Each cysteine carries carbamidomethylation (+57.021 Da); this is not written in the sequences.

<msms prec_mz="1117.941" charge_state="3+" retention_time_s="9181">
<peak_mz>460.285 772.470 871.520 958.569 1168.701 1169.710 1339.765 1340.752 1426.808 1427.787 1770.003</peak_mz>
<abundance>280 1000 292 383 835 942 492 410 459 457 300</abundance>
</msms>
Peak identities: y4 = 460.285 | y8 = 772.470 | y9 +V = 871.520 | y10 +S = 958.569 | y12 +PL = 1168.701 | y14 +GN = 1339.765 | y15 +S = 1426.808 | y12+i = 1169.710
Possible sequences:
  ADVMDLLAPLGPVYQAGTLSGNPLSVAAGLATLR, probability 0.60
Observed mass: 3350.801 Da

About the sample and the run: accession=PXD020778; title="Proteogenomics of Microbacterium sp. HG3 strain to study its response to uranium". The sample was obtained from Microbacterium sp. Peptides were produced with trypsin as the protease. Acquired on Q Exactive HF.